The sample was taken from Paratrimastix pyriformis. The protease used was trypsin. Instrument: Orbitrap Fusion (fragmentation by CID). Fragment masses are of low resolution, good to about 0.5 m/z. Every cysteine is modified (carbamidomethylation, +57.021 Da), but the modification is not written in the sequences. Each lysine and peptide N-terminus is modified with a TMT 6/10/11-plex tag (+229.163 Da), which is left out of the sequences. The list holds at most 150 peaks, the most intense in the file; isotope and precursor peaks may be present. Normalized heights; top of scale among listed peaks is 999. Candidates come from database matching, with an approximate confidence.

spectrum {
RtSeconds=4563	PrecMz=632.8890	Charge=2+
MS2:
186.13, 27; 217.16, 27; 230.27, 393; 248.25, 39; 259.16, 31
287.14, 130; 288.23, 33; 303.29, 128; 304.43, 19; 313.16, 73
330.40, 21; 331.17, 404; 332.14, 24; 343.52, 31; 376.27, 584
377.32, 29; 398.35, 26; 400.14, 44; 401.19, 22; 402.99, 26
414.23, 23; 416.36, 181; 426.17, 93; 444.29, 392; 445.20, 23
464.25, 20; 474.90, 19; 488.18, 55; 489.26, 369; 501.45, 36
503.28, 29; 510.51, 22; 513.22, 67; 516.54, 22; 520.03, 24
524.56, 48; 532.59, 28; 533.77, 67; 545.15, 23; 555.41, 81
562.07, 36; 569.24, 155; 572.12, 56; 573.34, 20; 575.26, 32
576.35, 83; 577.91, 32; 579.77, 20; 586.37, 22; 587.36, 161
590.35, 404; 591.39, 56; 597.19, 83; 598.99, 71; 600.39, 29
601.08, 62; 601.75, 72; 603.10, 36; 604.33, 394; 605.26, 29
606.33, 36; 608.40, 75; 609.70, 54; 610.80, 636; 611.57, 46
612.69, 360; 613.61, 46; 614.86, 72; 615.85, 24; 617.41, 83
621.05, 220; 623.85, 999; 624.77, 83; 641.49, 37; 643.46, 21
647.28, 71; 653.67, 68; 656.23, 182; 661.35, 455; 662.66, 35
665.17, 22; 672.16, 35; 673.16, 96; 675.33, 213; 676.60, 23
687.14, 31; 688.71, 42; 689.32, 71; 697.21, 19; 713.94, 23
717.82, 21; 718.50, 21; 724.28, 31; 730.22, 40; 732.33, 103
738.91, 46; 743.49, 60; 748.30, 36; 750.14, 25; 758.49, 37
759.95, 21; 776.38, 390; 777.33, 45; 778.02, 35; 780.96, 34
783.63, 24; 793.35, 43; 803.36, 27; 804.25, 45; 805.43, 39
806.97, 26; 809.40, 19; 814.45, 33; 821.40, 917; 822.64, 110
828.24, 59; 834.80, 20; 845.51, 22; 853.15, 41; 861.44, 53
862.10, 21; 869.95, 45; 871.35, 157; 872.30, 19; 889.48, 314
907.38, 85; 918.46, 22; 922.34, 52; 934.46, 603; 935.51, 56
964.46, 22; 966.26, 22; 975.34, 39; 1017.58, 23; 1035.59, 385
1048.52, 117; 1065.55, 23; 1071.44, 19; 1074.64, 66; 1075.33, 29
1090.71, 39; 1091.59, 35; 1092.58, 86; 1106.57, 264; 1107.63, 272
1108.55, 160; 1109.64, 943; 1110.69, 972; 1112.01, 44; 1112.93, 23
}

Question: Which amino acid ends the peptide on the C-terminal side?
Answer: K, lysine.

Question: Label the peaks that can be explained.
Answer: [(376.27, "y1"), (489.26, "y2"), (590.35, "y3"), (661.35, "y4"), (821.40, "y5"), (934.46, "y6"), (331.17, "b1"), (444.29, "b2"), (604.33, "b3"), (675.33, "b4"), (776.38, "b5"), (889.48, "b6"), (426.17, "b2-H2O"), (586.37, "b3-H2O"), (303.29, "a1"), (416.36, "a2"), (576.35, "a3"), (623.85, "precursor-H2O++"), (377.32, "y1 isotope"), (445.20, "b2 isotope"), (591.39, "y3 isotope"), (605.26, "b3 isotope"), (777.33, "b5 isotope"), (935.51, "y6 isotope")]

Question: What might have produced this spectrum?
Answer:
- TICATLK, 0.99

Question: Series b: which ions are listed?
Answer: b1, b2, b3, b4, b5 and b6.

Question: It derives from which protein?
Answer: Uncharacterized protein (PAPYR_8557, A0ABQ8UAD4), residues 44 to 50.